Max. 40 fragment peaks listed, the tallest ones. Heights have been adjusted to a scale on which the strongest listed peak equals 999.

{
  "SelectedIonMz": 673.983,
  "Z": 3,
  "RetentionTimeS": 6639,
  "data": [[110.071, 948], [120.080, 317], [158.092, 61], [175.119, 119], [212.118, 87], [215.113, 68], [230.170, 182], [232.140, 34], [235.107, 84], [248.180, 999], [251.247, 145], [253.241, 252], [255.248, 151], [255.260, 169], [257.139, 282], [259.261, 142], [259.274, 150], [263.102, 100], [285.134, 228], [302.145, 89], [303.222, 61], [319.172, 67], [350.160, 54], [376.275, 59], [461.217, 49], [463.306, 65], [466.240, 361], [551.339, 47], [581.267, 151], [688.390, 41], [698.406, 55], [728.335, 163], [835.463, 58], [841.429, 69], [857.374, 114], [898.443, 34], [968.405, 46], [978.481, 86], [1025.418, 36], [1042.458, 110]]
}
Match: [TMT6plex]-HFTTFDGQEFDFSGR
Confidence: almost certain
Molecular formula: C89[13C]4H127N22[15N]O28; Intensity explained: 49%; Neutral mass: 2018.927 Da; Residues the ladder does not order: H1-D6, G7-Q8
Fragment matches: 110.071 -> H immonium, 466.240 -> y4, 120.080 -> F immonium, 230.170 -> tag ion, 728.335 -> y6, 581.267 -> y5, 175.119 -> y1, 857.374 -> y7, 1042.458 -> y9, 263.102 -> internal FD, 302.145 -> y3-NH3, 978.481 -> b6, 235.107 -> internal FS, 215.113 -> y2-NH3, 319.172 -> y3, 158.092 -> y1-NH3, 968.405 -> y8-NH3, 232.140 -> y2

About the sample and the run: Sampled organism(s): Mytilus galloprovincialis. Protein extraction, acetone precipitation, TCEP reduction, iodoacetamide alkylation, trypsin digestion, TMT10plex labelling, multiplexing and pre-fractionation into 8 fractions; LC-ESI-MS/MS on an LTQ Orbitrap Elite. Cleaved with trypsin. MS/MS acquired on LTQ Orbitrap Elite.